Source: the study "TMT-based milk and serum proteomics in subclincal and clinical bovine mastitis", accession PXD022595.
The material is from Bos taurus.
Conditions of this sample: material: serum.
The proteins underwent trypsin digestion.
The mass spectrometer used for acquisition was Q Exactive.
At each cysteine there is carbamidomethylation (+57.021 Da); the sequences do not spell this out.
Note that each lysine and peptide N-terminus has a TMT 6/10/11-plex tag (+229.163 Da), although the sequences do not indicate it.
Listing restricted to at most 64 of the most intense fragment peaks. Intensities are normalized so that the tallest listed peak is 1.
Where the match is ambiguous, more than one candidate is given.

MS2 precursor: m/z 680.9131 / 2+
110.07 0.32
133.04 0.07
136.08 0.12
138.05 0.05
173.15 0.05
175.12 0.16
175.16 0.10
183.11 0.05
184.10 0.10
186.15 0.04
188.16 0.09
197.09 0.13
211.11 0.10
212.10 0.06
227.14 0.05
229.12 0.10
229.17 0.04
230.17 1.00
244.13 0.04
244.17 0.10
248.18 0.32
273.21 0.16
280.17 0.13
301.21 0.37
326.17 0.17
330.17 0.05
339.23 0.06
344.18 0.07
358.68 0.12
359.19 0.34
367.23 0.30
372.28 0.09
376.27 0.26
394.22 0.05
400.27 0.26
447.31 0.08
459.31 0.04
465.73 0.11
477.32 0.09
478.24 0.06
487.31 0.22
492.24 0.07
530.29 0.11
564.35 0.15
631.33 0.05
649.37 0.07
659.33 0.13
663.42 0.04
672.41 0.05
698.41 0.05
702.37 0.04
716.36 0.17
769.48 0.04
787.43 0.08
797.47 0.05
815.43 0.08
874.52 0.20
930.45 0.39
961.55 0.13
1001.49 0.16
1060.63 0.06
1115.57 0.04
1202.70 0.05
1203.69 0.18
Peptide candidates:
  AVSPNVSTK, probability 0.99
PTMs: only the fixed ones
Molecular formula: C54[13C]8H107N13[15N]2O18
Intensity explained: 37%
Bonds covered: 7 of 8
Residues the ladder does not order: P4-N5
What each peak is: intact tag = 230.17, b1 = 301.21, y1 = 376.27, b2 = 400.27, b3 = 487.31, y6 = 874.52, a1 = 273.21, y3 = 564.35, y7 = 961.55, y2 = 477.32, a2 = 372.28, b6 = 797.47, precursor-NH3(2+) = 672.41, b5 = 698.41, y4 = 663.42, a3 = 459.31